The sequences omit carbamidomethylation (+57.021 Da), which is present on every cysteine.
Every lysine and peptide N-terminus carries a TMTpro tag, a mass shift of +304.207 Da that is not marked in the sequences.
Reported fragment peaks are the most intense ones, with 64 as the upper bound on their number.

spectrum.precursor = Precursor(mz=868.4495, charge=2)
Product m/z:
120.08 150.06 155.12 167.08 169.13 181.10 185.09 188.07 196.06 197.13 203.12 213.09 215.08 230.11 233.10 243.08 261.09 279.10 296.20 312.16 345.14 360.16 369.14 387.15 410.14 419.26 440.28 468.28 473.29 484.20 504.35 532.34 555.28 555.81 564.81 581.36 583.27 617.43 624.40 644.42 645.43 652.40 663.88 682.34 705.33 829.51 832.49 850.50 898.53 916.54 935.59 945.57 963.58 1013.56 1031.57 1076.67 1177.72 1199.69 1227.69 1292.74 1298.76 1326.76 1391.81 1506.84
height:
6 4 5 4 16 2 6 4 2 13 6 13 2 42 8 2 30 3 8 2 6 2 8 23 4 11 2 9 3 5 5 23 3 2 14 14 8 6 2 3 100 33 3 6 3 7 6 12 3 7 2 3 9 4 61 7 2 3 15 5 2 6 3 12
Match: NLLPSSDPVVMEM
How sure: 99%
Modified residues: only the fixed ones
Formula: C69[13C]7H127N15[15N]2O24S2
Bonds covered: 10 of 12
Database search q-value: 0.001
Source protein: Serine/threonine-protein kinase mTOR (Mtor, Q9JLN9)
Residues: 113-125
Species: Mus musculus
Peptide ends: one end was not made by the enzyme
Order not fixed by the main ion series: P4-S5, P8-V9
Fragment ions:
| m/z | ion |
|---|---|
| 150.06 | y1 |
| 167.08 | internal-PS-H2O |
| 169.13 | internal-PV-CO |
| 185.09 | internal-PS |
| 197.13 | internal-PV |
| 213.09 | internal-DP |
| 261.09 | y2-H2O |
| 279.10 | y2 |
| 296.20 | internal-PVV |
| 312.16 | internal-DPV |
| 360.16 | internal-VME |
| 387.15 | internal-PSSD |
| 410.14 | y3 |
| 419.26 | b1 |
| 484.20 | internal-PSSDP |
| 504.35 | a2 |
| 532.34 | b2 |
| 583.27 | internal-PSSDPV |
| 617.43 | a3 |
| 645.43 | b3 |
| 705.33 | y6 |
| 829.51 | b5 |
| 898.53 | b6-H2O |
| 916.54 | b6 |
| 1013.56 | b7-H2O |
| 1031.57 | b7 |
| 1199.69 | a9 |
| 1227.69 | b9 |
| 1298.76 | a10 |
| 1326.76 | b10 |

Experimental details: This one is from Mus musculus. The sample: extract: streptavidin-enriched biotinylated proteins; fraction: fraction 4. Protease used: trypsin. How were the ions fragmented? By HCD.